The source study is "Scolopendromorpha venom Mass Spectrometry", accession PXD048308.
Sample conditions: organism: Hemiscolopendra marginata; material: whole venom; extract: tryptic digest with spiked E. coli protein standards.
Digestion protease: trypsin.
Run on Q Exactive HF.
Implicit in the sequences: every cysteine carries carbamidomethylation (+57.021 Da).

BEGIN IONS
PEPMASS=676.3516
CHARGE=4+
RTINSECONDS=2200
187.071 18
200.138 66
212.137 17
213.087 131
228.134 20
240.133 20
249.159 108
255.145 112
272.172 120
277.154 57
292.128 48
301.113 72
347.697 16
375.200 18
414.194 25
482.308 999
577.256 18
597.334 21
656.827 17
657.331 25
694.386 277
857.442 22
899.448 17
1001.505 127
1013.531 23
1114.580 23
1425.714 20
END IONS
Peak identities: 272.172 y2, 482.308 y4, 597.334 y5, 694.386 y6, 347.697 y6(2+), 857.442 y7, 1001.505 y9, 1114.580 y10, 899.448 b7, 656.827 b11(2+), 1425.714 b12, 255.145 y2-NH3, 212.137 b2-H2O, 187.071 internal-GE, 200.138 internal-NI-CO, 213.087 internal-PD, 228.134 internal-NI, 249.159 internal-YL-CO, 277.154 internal-YL, 292.128 internal-YQ, 301.113 internal-GEN, 414.194 internal-LGEN, 657.331 b11(2+) 13C
Proposed peptide: KTSKYQYLGENIYIGSYPDPIPR 0.90
Chemical formula: C125H188N30O37
Bonds covered: 10 of 22
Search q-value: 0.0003